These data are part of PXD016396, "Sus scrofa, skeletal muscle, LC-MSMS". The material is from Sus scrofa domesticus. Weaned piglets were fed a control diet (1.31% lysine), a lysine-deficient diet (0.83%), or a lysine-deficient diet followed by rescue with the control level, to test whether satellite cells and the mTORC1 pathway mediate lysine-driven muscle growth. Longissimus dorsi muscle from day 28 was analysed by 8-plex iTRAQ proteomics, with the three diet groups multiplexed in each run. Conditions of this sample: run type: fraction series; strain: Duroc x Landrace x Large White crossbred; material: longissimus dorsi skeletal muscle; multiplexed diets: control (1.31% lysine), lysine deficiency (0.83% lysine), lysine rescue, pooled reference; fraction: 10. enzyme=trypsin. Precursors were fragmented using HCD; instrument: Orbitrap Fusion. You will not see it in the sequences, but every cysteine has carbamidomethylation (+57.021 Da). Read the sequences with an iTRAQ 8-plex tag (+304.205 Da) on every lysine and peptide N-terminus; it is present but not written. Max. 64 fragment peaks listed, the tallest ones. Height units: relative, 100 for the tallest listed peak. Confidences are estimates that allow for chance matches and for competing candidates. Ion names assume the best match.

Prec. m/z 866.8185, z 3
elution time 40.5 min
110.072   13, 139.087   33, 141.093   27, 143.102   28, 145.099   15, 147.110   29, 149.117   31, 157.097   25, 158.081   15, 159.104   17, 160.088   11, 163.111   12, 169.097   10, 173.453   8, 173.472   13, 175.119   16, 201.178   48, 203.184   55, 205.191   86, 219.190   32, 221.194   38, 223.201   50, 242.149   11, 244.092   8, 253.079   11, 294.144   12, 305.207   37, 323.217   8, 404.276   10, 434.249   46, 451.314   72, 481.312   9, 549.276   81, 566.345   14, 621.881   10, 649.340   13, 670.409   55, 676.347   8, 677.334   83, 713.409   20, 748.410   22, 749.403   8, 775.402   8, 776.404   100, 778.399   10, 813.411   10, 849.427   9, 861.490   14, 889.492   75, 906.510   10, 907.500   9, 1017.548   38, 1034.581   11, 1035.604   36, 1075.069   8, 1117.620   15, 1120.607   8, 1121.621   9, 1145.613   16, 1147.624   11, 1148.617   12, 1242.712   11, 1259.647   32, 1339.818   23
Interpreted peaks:
776.404 b4+
677.334 b3+
549.276 b2+
889.492 b5+
451.314 y1+
670.409 y6++
434.249 b1+
1017.548 b6+
1259.647 b8+
1339.818 y6+
748.410 a4+
713.409 y3+
1145.613 b7+
566.345 y2+
861.490 a5+
649.340 a3+
242.149 int(LQ)
621.881 y5++
244.092 int(DQ)
Leading candidate: EDQVLQQNPPKFDK
Estimated probability: 99%
Other possibilities: none
PTMs: only the fixed ones | Formula: C95[13C]21H188N29[15N]3O34 | Error: -9.4 ppm | Matched intensity: 45% | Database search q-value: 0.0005 | Residues whose order the peaks leave open: P10-K11